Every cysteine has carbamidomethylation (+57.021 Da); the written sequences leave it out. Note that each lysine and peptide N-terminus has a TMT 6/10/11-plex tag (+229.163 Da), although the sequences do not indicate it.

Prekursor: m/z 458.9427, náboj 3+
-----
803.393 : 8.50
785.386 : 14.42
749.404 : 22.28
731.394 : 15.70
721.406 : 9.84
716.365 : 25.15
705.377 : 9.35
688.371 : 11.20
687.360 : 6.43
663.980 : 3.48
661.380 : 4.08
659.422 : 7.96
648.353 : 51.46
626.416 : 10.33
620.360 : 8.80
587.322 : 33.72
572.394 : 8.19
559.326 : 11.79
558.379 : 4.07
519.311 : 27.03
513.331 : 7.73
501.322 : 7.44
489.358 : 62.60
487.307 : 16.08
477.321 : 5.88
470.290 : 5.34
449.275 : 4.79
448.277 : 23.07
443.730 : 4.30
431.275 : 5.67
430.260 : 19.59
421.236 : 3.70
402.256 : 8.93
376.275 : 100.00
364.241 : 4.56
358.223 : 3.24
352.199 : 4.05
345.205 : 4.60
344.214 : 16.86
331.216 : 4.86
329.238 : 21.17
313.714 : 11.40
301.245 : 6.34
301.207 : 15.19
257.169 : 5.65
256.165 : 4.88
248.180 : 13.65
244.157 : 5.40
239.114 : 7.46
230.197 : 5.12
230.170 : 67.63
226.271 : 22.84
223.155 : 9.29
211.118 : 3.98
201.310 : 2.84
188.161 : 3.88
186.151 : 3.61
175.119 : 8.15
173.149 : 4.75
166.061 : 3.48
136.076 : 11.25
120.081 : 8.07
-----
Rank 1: AFAETHIK (near certain, 99%)
Modifications: only the fixed ones
Calculated mass: 1373.8073 Da
Backbone bonds with an ion: 7 of 7
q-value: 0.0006
From protein: Leucine-rich PPR motif-containing protein, mitochondrial (LRPPRC, P42704)
Residues: 1091-1098
Measured neutral mass: 1373.806 Da
Order taken from the database: none
Peak assignments: 120.081 -> imm F, 211.118 -> internal TH-CO, 230.170 -> whole tag, 239.114 -> internal TH, 301.207 -> b1, 313.714 -> y3^2, 352.199 -> internal THI, 364.241 -> y4^2, 376.275 -> y1, 430.260 -> b2-H2O, 443.730 -> b6^2, 448.277 -> b2, 489.358 -> y2, 519.311 -> b3, 620.360 -> a4, 626.416 -> y3, 648.353 -> b4, 721.406 -> a5, 731.394 -> b5-H2O, 749.404 -> b5

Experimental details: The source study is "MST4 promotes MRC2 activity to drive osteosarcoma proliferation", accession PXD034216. The material is from Homo sapiens. Experimental condition: strain: SaOS-2; material: osteosarcoma cells; tmt mix: MST4 overexpression and empty vector control, three replicates each. The proteins underwent trypsin digestion. The mass spectrometer used was Orbitrap Fusion, with HCD as the fragmentation method.